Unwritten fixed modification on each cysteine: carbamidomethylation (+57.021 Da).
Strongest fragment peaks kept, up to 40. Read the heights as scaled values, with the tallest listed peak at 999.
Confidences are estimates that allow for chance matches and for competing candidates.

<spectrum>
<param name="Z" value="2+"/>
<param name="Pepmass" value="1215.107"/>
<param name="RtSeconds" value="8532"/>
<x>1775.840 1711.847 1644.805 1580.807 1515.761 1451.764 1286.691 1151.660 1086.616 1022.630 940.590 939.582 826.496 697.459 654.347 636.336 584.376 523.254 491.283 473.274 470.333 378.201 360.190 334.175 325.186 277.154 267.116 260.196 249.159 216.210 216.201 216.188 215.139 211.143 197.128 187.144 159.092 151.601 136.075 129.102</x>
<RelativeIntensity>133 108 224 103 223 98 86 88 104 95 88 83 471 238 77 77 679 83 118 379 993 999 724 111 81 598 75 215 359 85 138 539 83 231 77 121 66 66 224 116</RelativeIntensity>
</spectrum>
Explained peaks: 260.196 -> y(2), 470.333 -> y(4), 584.376 -> y(5), 697.459 -> y(6), 826.496 -> y(7), 939.582 -> y(8), 1086.616 -> y(9), 1286.691 -> y(11), 1515.761 -> y(13), 1644.805 -> y(14), 1775.840 -> y(15), 277.154 -> b(2), 378.201 -> b(3), 491.283 -> b(4), 654.347 -> b(5), 129.102 -> y(1)-H2O, 1151.660 -> y(10)-CH4SO, 1451.764 -> y(13)-CH4SO, 1580.807 -> y(14)-CH4SO, 1711.847 -> y(15)-CH4SO, 360.190 -> b(3)-H2O, 473.274 -> b(4)-H2O, 636.336 -> b(5)-H2O, 249.159 -> a(2), 187.144 -> int(TL-CO), 197.128 -> int(TL-H2O), 211.143 -> int(PL), 215.139 -> int(TL), 325.186 -> int(INP), 136.075 -> imm. Y, 940.590 -> y(8) isotope
Suggested sequence: LYTLYMENDAEM(ox)IEINPLIK (confidence 0.99)
Modified residues: oxidation on M12 | Formula: C109H173N23O35S2 | Cleavages seen: 14 of 19 | Measured neutral mass: 2428.199 Da

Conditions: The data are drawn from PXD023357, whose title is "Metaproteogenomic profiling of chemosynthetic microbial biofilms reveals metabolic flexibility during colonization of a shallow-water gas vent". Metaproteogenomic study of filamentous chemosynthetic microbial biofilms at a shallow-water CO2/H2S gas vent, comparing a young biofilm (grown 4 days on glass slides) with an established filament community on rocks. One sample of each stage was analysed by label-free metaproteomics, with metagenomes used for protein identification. Proteins extracted in Laemmli buffer with DTT, sonication, 95 °C, then urea; SDS-PAGE in-gel tryptic digest; label-free nanoLC-MS/MS on C18 with Q Exactive HF, data-dependent top-20 HCD; X!Tandem search against metagenomes. The sample: organism: microbial mat metagenome (Epsilon- and Gammaproteobacteria); material: filamentous microbial biofilm; setting: shallow-water marine gas vent, about 3 m depth; extract: total protein, Laemmli buffer and urea, in-gel trypsin digest; method: label-free nanoLC-MS/MS, C18, Q Exactive HF, data-dependent acquisition. Proteins were digested with trypsin.